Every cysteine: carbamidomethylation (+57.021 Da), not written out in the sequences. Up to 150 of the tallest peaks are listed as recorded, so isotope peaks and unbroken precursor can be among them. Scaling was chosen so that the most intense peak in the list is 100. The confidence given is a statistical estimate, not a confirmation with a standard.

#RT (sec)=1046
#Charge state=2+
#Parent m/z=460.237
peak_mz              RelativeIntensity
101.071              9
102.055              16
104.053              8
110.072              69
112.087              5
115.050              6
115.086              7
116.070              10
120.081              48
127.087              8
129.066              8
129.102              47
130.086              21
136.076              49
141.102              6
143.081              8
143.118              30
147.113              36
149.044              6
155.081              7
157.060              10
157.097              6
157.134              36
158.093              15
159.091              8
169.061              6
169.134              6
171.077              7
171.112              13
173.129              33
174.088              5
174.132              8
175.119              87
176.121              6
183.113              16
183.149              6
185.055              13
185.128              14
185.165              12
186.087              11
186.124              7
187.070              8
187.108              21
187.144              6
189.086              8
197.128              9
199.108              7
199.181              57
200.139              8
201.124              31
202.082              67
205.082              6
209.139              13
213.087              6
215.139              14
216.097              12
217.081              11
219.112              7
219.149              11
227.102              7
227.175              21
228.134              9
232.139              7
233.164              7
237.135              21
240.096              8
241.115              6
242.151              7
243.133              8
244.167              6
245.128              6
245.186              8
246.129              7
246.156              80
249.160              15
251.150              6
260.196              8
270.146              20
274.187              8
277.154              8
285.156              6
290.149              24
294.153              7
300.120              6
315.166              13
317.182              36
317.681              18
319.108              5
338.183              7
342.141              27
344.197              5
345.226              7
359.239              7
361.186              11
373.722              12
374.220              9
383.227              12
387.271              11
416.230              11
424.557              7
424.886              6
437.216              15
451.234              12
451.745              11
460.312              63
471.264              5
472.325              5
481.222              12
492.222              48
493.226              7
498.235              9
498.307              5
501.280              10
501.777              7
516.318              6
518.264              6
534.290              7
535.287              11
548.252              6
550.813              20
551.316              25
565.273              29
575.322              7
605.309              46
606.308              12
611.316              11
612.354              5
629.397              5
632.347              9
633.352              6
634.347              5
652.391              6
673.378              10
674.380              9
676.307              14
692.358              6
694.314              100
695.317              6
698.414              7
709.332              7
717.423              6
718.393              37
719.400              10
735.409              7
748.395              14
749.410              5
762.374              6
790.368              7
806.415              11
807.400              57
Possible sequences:
1) SNLLMDAR (prob. 0.99)
Modifications: none
Chemical formula: C37H66N12O13S
Monoisotopic mass: 918.4593 Da
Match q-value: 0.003
Source protein: TraF protein (VC_A0738, Q9KLK5)
Position in protein: 51-58
Organism: Vibrio cholerae
Measured neutral mass: 918.459 Da
Stretches of unproven order: S1-N2
Fragment annotation: y1 = 175.119, y2 = 246.156, b2 = 202.082, y4 = 492.222, y5 = 605.309, y6 = 718.393, y1-NH3 = 158.093, b2-NH3 = 185.055, b3 = 315.166, y5 13C = 606.308, precursor-H2O++ = 451.234, y3 = 361.186, y6 13C = 719.400, immonium M = 104.053, y4 13C = 493.226, y5-H2O++ = 294.153, y1 13C = 176.121, a2 = 174.088, immonium R-NH3 = 112.087

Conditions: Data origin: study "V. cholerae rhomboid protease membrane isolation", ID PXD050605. The sample material stems from Vibrio cholerae O1 biovar El Tor str. N16961. Experimental condition: strain: N16961; material: membrane fraction; fraction: gel band 10. The enzyme used for digestion was trypsin. Data acquired on Orbitrap Fusion Lumos.